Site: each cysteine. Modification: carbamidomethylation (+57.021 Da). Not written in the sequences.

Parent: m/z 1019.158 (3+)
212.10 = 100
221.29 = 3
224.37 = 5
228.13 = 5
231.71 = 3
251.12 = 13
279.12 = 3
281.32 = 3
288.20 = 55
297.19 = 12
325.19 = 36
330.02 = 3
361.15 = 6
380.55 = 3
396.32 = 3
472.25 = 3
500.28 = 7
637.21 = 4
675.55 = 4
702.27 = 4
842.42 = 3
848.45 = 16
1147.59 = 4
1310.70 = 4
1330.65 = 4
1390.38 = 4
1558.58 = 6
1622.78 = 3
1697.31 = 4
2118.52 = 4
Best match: FMPNIPSAAEMDEAIQYALDGYKPDLR
Match probability: 0.60
Measured neutral mass: 3054.452 Da
Peak labels: a2 = 251.12, b2 = 279.12, y2 = 288.20, int. PNI = 325.19, y4 = 500.28, y7 = 848.45, y10 = 1147.59

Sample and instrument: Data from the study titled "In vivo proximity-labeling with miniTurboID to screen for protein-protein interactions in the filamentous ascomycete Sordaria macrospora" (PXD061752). The sample was prepared from Sordaria macrospora. Sample conditions: material: mycelium, biotin affinity-enriched proteins; medium: Biomalt maize medium. The protein sample was treated with trypsin for digestion. The instrument was Q Exactive HF. Processing: isotope clusters collapsed and converted to charge 1; other peaks left as measured.